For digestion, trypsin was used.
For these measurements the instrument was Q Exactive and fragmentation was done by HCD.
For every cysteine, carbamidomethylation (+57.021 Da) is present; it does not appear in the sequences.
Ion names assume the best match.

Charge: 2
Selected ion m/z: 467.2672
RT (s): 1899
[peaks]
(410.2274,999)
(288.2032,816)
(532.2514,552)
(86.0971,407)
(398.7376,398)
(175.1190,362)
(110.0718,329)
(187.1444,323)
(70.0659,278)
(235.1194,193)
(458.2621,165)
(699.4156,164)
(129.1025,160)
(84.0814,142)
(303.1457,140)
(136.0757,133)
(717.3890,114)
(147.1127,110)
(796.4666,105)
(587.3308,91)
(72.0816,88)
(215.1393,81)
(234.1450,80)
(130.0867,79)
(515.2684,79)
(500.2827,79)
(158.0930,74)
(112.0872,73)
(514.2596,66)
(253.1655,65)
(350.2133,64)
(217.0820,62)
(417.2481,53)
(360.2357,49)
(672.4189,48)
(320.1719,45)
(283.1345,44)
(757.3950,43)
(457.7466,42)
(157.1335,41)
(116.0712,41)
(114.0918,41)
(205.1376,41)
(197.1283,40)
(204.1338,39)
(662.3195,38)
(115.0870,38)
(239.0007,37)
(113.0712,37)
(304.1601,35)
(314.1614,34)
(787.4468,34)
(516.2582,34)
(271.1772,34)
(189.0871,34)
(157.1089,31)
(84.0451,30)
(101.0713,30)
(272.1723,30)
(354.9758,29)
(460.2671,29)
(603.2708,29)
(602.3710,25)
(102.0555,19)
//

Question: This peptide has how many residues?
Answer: 8 residues.

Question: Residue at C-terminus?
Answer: Arginine [R].

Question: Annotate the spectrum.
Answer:
175.1190	y1 +R
699.4156	y6
350.2133	y6 2+
796.4666	y7 +P
398.7376	y7 2+
235.1194	b2 +HP
157.1089	y1-H2O
158.0930	y1-NH3
314.1614	b3-H2O
458.2621	prec-H2O 2+
70.0659	imm. P
72.0816	imm. V
84.0451	imm. Q-NH3
86.0971	imm. L/I
101.0713	imm. Q
110.0718	imm. H
112.0872	imm. R-NH3

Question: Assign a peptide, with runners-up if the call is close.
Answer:
1. HPPVQLSR: 95%

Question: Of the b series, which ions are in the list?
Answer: b2.

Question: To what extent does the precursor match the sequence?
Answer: +0.7 ppm, based on a calculated m/z of 467.2669.

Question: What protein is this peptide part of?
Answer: Procollagen galactosyltransferase 1 (Colgalt1, Q8K297), residues 314 to 321.